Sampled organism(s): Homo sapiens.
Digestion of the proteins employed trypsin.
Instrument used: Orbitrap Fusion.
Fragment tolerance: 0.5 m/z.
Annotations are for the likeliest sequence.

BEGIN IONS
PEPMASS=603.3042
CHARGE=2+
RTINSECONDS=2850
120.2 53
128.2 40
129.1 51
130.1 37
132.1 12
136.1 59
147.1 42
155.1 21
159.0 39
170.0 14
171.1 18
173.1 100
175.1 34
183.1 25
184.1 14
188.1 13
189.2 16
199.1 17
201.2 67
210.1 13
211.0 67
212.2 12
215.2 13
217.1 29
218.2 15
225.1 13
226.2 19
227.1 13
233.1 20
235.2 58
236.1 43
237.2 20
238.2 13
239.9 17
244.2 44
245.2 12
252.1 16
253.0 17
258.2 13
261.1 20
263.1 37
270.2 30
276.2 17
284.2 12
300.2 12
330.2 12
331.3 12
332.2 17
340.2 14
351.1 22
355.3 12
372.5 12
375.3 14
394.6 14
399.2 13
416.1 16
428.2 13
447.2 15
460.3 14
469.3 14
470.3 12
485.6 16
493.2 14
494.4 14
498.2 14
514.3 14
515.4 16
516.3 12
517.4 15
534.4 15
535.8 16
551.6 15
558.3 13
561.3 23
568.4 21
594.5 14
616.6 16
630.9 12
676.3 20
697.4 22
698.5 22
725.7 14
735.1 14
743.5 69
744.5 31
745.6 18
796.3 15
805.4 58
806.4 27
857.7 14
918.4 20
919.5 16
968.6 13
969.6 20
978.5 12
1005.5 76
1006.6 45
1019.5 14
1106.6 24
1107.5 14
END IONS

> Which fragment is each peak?
m/z 147.1: y1 +K
m/z 416.1: y4 +PDG
m/z 515.4: y5 +V
m/z 744.5: y7 +KT
m/z 918.4: y9 +SS
m/z 1005.5: y10 +S
m/z 201.2: b2 +EA
m/z 375.3: b4 +SS
m/z 129.1: y1-H2O
m/z 399.2: y4-NH3
m/z 183.1: b2-H2O
m/z 270.2: b3-H2O
m/z 173.1: a2
m/z 594.5: p-H2O 2+
m/z 745.6: y7 isotope
m/z 1006.6: y10 isotope

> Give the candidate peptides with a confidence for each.
EASSSKTVPDGK - strong

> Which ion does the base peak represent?
What appears at m/z 173.1 is a2, namely the first 2 residues (EA), charge 1+, minus CO.